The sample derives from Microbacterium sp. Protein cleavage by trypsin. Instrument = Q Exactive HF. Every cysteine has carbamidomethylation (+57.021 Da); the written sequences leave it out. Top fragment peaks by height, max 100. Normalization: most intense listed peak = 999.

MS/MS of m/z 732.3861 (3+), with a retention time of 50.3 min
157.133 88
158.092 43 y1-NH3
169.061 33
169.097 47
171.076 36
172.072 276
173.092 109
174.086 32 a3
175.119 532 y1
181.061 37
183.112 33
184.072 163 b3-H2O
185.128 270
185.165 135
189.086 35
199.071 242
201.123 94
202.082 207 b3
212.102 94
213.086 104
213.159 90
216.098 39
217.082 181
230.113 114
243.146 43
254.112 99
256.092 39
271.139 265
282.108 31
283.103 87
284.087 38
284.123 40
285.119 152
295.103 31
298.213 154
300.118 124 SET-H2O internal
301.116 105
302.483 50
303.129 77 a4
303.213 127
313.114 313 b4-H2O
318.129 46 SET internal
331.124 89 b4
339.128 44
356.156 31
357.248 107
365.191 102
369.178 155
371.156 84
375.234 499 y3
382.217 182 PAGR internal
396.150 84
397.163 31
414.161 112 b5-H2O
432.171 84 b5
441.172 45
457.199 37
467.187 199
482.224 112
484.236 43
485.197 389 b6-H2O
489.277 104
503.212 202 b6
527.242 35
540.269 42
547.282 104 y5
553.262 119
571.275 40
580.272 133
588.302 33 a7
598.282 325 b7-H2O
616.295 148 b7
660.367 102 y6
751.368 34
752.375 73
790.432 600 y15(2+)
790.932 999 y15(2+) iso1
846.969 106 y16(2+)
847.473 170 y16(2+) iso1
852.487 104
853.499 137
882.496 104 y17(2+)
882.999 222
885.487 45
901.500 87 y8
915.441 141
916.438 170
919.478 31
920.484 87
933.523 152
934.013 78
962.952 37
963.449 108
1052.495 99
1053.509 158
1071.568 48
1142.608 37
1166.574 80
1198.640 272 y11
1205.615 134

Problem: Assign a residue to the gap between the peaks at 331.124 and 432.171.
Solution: A difference of 101.047 is observed; it matches threonine (T), residue mass 101.048.

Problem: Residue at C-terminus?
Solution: R (arginine).

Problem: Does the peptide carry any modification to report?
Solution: None to report.

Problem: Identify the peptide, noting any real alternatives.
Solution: GGSETALPAGRPAELQIGDTVR
Assignment confidence: secure

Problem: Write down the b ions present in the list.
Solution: b3, b4, b5, b6 and b7.